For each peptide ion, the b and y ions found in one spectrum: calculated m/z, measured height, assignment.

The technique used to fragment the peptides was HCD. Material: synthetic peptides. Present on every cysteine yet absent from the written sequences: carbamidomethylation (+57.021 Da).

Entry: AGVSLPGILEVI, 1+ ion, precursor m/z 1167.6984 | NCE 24
428.250[4] (b(5)), 582.325[3] (b(7)), 695.409[25] (b(8)), 740.455[100] (y(7)), 808.493[15] (b(9)),
853.539[7] (y(8)), 937.535[23] (b(10)), 940.571[4] (y(9)), 1036.604[52] (b(11))

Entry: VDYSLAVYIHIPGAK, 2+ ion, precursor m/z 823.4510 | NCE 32
147.113[6] (y(1)), 215.103[14] (b(2)), 218.150[5] (y(2)), 275.171[6] (y(3)), 372.224[100] (y(4)),
378.166[10] (b(3)), 449.761[2] (y(8) 2+), 465.198[9] (b(4)), 485.308[17] (y(5)), 499.295[5] (y(9) 2+),
534.814[4] (y(10) 2+), 578.282[4] (b(5)), 591.356[4] (y(11) 2+), 622.367[18] (y(6)), 634.872[5] (y(12) 2+),
649.319[13] (b(6)), 716.403[7] (y(13) 2+), 735.451[14] (y(7)), 748.388[6] (b(7)), 773.917[3] (y(14) 2+),
898.515[39] (y(8)), 911.451[3] (b(8)), 997.583[26] (y(9)), 1024.535[3] (b(9)), 1068.620[36] (y(10)),
1161.594[8] (b(10)), 1181.704[10] (y(11)), 1268.736[9] (y(12)), 1274.678[6] (b(11)), 1431.799[2] (y(13)),
1546.826[1] (y(14))

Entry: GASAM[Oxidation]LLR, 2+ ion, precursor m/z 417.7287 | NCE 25
129.066[45] (b(2)), 175.119[37] (y(1)), 216.098[20] (b(3)), 274.665[23] (y(4) 2+), 287.135[4] (b(4)),
288.203[25] (y(2)), 310.183[20] (y(5) 2+), 353.699[60] (y(6) 2+), 389.218[6] (y(7) 2+), 401.287[56] (y(3)),
434.170[2] (b(5)), 547.254[2] (b(6)), 548.323[93] (y(4)), 619.360[51] (y(5)), 660.339[1] (b(7)),
706.392[100] (y(6))

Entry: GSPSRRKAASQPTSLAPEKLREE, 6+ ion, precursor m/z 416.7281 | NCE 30
145.061[8] (b(2)), 148.060[3] (y(1)), 300.831[10] (y(7) 3+), 337.695[3] (y(5) 2+), 376.207[3] (b(11) 3+),
402.217[5] (y(6) 2+), 433.204[6] (y(3)), 450.743[100] (y(7) 2+), 456.262[6] (b(9) 2+), 471.252[2] (b(14) 3+),
486.261[28] (y(8) 2+), 499.778[6] (b(10) 2+), 542.803[4] (y(9) 2+), 546.288[23] (y(4)), 563.807[47] (b(11) 2+),
586.320[14] (y(10) 2+), 636.843[2] (y(11) 2+), 662.858[3] (b(13) 2+), 674.383[35] (y(5)), 706.374[11] (b(14) 2+),
803.426[24] (y(6)), 900.479[18] (y(7)), 971.516[4] (y(8))

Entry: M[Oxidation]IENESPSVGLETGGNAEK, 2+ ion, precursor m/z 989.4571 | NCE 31
147.113[4] (y(1)), 261.127[49] (b(2)), 276.155[3] (y(2)), 347.193[9] (y(3)), 390.169[53] (b(3)),
461.235[3] (y(4)), 504.212[18] (b(4)), 518.257[9] (y(5)), 575.278[22] (y(6)), 629.817[5] (y(13) 2+),
633.255[40] (b(5)), 676.326[31] (y(7)), 720.287[20] (b(6)), 805.369[24] (y(8)), 918.453[9] (y(9)),
975.474[86] (y(10)), 1074.543[16] (y(11)), 1161.575[11] (y(12)), 1258.627[100] (y(13)), 1345.659[40] (y(14)),
1474.702[5] (y(15)), 1588.745[4] (y(16))

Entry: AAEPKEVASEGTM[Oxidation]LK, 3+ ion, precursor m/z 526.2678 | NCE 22
143.081[42] (b(2)), 147.113[9] (y(1)), 260.197[2] (y(2)), 272.124[24] (b(3)), 347.676[6] (y(6) 2+),
363.195[7] (b(7) 2+), 369.177[3] (b(4)), 391.192[38] (y(7) 2+), 398.714[13] (b(8) 2+), 407.232[2] (y(3)),
426.710[59] (y(8) 2+), 442.230[10] (b(9) 2+), 476.244[5] (y(9) 2+), 506.751[6] (b(10) 2+), 508.280[12] (y(4)),
535.262[4] (b(11) 2+), 565.301[91] (y(5)), 604.813[3] (y(11) 2+), 626.314[11] (b(6)), 653.340[100] (y(12) 2+),
659.303[5] (b(13) 2+), 694.344[29] (y(6)), 717.861[30] (y(13) 2+), 725.383[31] (b(7)), 753.379[13] (y(14) 2+),
781.376[46] (y(7)), 796.420[31] (b(8)), 852.413[18] (y(8)), 883.452[8] (b(9))

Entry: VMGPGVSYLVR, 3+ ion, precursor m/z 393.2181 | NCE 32
175.119[100] (y(1)), 274.187[14] (y(2)), 387.271[18] (y(3)), 445.758[12] (y(8) 2+), 637.367[22] (y(5)),
793.457[55] (y(7))

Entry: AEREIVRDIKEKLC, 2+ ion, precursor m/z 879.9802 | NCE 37
179.048[48] (y(1)), 201.087[15] (b(2)), 292.133[20] (y(2)), 357.188[16] (b(3)), 420.228[27] (y(3)),
485.259[31] (b(8) 2+), 549.270[10] (y(4)), 605.849[29] (b(10) 2+), 670.370[27] (b(11) 2+), 698.383[15] (b(6)),
734.418[100] (b(12) 2+), 779.940[35] (y(12) 2+), 790.449[15] (y(6)), 790.960[36] (b(13) 2+), 969.511[11] (b(8)),
1082.595[15] (b(9))

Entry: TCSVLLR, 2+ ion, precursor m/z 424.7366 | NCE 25
175.119[6] (y(1)), 262.086[22] (b(2)), 288.203[5] (y(2)), 349.118[3] (b(3)), 374.213[13] (y(6) 2+),
401.287[14] (y(3)), 448.186[1] (b(4)), 500.355[14] (y(4)), 561.270[1] (b(5)), 587.388[100] (y(5)),
747.418[11] (y(6))

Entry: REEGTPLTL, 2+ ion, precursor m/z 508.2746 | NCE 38
132.102[51] (y(1)), 233.150[48] (y(2)), 286.151[6] (b(2)), 287.135[4] (b(5) 2+), 415.194[11] (b(3)),
442.727[3] (b(8) 2+), 472.215[13] (b(4)), 573.263[100] (b(5)), 670.315[10] (b(6)), 783.400[41] (b(7)),
884.447[5] (b(8))

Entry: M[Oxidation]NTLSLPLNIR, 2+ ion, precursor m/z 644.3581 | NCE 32
175.119[20] (y(1)), 262.086[75] (b(2)), 288.203[6] (y(2)), 363.133[34] (b(3)), 612.383[99] (y(5)),
725.467[32] (y(6)), 812.499[100] (y(7)), 925.583[72] (y(8)), 1026.631[32] (y(9))

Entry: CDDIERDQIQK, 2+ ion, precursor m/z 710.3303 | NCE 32
147.113[75] (y(1)), 275.171[27] (y(2)), 276.065[37] (b(2)), 391.092[62] (b(3)), 515.288[33] (y(8) 2+),
516.706[59] (b(8) 2+), 572.801[62] (y(9) 2+), 904.346[65] (b(7)), 1032.405[100] (b(8)), 1145.489[91] (b(9)),
1273.548[59] (b(10))

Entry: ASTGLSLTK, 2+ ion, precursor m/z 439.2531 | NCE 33
147.113[59] (y(1)), 159.076[31] (b(2)), 248.160[54] (y(2)), 281.184[2] (y(5) 2+), 309.695[2] (y(6) 2+),
360.219[58] (y(7) 2+), 361.245[21] (y(3)), 448.277[63] (y(4)), 561.361[31] (y(5)), 618.382[100] (y(6)),
719.430[47] (y(7)), 806.462[15] (y(8))